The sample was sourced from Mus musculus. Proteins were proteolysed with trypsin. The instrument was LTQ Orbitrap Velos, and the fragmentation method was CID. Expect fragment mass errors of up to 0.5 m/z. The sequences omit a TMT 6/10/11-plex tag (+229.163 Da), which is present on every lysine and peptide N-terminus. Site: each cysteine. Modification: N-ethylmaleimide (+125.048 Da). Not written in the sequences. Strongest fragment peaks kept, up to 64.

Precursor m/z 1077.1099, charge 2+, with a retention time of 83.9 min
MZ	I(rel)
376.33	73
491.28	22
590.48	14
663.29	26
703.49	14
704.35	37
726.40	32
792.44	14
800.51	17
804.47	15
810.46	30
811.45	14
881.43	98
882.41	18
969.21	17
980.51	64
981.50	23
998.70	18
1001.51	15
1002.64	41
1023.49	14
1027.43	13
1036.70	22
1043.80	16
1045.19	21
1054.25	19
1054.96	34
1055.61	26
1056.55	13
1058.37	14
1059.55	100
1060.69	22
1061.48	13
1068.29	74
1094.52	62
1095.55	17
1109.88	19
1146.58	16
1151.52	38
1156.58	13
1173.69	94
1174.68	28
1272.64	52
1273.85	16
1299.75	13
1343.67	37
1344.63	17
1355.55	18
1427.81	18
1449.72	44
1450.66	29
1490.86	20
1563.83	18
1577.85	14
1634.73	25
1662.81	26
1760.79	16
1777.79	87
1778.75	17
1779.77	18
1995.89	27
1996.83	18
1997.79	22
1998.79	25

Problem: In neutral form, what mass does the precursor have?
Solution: First m/z − 1.00728, then × 2: 2152.205 Da.

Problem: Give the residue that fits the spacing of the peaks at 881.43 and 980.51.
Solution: A gap of 99.08 fits valine (V), residue mass 99.07.

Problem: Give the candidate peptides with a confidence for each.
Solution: AAFGSFAVNGPTTLVDK
ID confidence: 0.99
Runners-up: nothing close

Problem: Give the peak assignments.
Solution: y8 = 1059.55, b7 = 881.43, y9 = 1173.69, b16 = 1777.79, precursor-H2O^2+ = 1068.29, y1 = 376.33, b8 = 980.51, b9 = 1094.52, y10 = 1272.64, y7 = 1002.64, b10 = 1151.52, y11 = 1343.67, b6 = 810.46, y9 isotope = 1174.68, b5 = 663.29, b15 = 1662.81, y14 = 1634.73, b8 isotope = 981.50, y8 isotope = 1060.69, y2 or a3 = 491.28, y12 = 1490.86, b7 isotope = 882.41, b14 = 1563.83, b16 isotope = 1778.75, y11 isotope = 1344.63, b9 isotope = 1095.55, b16-NH3 = 1760.79, y5 = 804.47, y3 = 590.48, y4 = 703.49, b6 isotope = 811.45, b6-H2O = 792.44, y13 = 1577.85, y9-NH3 = 1156.58